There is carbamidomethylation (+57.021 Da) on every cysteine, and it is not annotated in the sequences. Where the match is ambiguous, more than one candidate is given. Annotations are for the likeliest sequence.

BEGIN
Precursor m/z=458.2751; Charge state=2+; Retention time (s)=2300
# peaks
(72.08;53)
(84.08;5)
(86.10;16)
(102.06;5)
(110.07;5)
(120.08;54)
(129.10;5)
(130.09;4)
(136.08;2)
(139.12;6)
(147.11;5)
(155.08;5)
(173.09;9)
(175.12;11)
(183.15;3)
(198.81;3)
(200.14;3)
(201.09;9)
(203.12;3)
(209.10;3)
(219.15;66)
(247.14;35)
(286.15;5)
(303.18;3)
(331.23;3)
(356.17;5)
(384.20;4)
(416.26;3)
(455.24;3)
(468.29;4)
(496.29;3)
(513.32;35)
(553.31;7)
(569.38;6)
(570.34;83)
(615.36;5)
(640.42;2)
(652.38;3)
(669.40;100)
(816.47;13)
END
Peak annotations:
y1	175.12
y2	303.18
y3	416.26
y4	513.32
y5	570.34
y6	669.40
y7	816.47
b2	247.14
y2-NH3	286.15
y4-NH3	496.29
y5-NH3	553.31
y6-NH3	652.38
a2	219.15
GP internal	155.08
Imm-V	72.08
Imm-L/I	86.10
Imm-F	120.08
Top candidate: VFVGPIQR (confidence 99%)
Elemental formula: C43H70N12O10 | Calculated monoisotopic mass: 914.5338 Da | Backbone bonds with an ion: 7 of 7 | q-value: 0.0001 | Residues the ladder does not order: none

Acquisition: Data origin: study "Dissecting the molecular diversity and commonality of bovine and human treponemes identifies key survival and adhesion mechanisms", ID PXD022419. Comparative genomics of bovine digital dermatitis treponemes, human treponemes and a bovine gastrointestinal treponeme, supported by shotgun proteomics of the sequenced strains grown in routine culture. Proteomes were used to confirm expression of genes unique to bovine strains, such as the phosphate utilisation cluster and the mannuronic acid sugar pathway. The sample: organism: Treponema phagedenis; material: cell pellet. enzyme=trypsin. Mass spectrometer: Q Exactive.